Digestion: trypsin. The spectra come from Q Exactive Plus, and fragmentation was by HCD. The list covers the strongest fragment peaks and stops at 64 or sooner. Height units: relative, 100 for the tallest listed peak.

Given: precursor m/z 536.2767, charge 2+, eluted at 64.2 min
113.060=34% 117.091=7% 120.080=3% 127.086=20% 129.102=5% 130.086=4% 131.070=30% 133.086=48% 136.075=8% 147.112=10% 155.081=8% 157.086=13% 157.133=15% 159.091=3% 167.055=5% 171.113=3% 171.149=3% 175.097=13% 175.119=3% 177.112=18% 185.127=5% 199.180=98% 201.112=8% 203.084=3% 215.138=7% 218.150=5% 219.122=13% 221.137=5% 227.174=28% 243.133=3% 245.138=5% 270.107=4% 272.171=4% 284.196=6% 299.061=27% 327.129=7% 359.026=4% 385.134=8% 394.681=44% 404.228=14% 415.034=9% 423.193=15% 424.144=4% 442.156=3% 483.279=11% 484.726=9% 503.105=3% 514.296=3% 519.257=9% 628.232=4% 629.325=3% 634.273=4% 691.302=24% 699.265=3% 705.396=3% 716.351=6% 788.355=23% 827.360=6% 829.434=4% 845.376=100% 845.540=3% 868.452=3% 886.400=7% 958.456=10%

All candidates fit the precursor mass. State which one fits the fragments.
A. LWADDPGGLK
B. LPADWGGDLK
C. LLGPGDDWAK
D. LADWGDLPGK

Candidate C. Matching b and y ions: 2 for A, 3 for B, 12 for C and 3 for D.

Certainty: 0.99
Identified fragments: y1 +K = 147.112, y2 +A = 218.150, y3 +W = 404.228, y4 +D = 519.257, y6 +GD = 691.302, y7 +P = 788.355, y7^2 = 394.681, y8 +G = 845.376, y8^2 = 423.193, y9 +L = 958.456, b2 +LL = 227.174, b3 +G = 284.196, y1-H2O = 129.102, y1-NH3 = 130.086, y8-H2O = 827.360, a2 = 199.180, internal GP-CO = 127.086, internal GP = 155.081, internal LG = 171.113, internal PGD = 270.107, internal GPGD = 327.129, internal PGDD = 385.134, immonium W = 159.091